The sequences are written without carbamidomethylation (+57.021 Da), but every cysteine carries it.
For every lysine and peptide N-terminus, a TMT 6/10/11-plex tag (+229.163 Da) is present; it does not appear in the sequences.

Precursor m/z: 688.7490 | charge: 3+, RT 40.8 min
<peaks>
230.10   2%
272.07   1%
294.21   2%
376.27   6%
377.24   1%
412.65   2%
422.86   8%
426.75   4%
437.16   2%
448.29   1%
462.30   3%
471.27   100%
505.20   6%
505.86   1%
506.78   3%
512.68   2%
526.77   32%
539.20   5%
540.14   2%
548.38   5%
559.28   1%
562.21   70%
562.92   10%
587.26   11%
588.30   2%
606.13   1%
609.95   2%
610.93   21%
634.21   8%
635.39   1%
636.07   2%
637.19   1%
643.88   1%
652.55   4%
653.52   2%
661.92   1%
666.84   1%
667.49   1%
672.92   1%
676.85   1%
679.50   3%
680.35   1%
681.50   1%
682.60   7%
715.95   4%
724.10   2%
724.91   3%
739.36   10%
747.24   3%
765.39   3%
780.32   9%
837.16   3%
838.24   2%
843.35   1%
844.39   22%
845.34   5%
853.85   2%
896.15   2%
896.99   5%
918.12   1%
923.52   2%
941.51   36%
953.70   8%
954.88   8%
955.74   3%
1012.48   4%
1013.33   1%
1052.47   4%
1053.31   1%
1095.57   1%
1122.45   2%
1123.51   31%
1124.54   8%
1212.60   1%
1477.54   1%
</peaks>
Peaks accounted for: {"471.27": "y(6)^2", "562.21": "b(7)^2", "941.51": "y(6)", "526.77": "b(6)^2", "1123.51": "b(7)", "844.39": "y(5)", "610.93": "b(8)^2", "587.26": "b(1)", "739.36": "y(12)^2", "780.32": "b(11)^2", "634.21": "y(3)", "1124.54": "b(7) iso1", "422.86": "y(5)^2", "505.20": "y(2)", "376.27": "y(1)", "845.34": "y(5) iso1", "1052.47": "b(6)", "715.95": "b(10)^2", "1012.48": "y(7)", "426.75": "b(4)^2", "506.78": "y(7)^2", "747.24": "y(4)", "588.30": "b(1) iso1", "635.39": "y(3) iso1", "1053.31": "b(6) iso1", "1013.33": "y(7) iso1", "377.24": "y(1) iso1"}
Candidates, best first:
#1 KPPAAEAPPLEEK, probability 0.99
Mass error: +0.8 ppm; Explained intensity: 77%; Bonds covered: 9 of 12; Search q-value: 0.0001; From protein: Protein piccolo (Pclo, Q9QYX7); Position in protein: 1163-1175; Species: Mus musculus; Measured neutral mass: 2063.225 Da

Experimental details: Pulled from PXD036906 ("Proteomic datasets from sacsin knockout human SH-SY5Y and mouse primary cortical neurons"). The biological material was derived from Mus musculus. The digesting enzyme was trypsin. Precursor fragmentation: CID. The fragment scans are low resolution (about ±0.5 m/z).